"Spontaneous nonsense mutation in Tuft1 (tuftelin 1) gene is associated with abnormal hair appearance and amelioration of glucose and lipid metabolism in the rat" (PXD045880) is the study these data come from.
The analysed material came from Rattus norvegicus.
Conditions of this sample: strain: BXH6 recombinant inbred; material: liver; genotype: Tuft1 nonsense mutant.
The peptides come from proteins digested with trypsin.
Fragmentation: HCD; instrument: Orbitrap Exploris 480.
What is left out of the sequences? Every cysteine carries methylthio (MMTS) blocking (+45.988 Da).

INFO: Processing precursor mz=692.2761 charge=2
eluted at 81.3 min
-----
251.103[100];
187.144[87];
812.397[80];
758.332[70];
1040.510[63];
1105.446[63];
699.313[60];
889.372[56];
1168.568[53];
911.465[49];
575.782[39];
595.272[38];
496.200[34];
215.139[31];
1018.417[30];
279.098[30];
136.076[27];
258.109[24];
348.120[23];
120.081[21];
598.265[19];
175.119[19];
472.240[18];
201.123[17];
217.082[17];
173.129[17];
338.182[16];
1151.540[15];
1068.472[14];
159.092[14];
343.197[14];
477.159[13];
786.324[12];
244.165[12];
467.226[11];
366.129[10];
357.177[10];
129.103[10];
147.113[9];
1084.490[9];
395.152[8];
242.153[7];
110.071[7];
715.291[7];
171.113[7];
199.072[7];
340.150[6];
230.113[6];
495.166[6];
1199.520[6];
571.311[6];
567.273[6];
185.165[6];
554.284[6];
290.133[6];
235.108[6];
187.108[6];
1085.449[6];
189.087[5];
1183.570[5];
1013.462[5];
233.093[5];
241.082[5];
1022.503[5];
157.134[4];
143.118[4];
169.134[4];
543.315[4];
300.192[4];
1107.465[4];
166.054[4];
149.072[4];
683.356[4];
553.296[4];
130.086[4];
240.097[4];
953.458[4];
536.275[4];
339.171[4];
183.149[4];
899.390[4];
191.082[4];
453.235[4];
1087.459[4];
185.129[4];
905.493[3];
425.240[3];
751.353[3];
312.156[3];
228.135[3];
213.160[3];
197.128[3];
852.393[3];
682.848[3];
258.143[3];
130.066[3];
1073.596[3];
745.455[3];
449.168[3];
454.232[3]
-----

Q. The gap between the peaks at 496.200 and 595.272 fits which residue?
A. The spacing of 99.072 matches valine (V), whose residue mass is 99.068.

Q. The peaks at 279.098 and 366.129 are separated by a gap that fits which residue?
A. Taking the difference yields 87.031, in agreement with serine (S), residue mass 87.032.

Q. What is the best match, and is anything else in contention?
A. DYSEMYVTCAR
Confidence in the match: very strong, 99%

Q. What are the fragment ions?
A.
m/z 136.076: imm(Y)
m/z 175.119: y1
m/z 251.103: a2
m/z 279.098: b2
m/z 348.120: b3-H2O
m/z 366.129: b3
m/z 395.152: y3
m/z 477.159: b4-H2O
m/z 496.200: y4
m/z 595.272: y5
m/z 758.332: y6
m/z 889.372: y7
m/z 1018.417: y8
m/z 1105.446: y9

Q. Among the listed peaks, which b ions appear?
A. b2 and b3.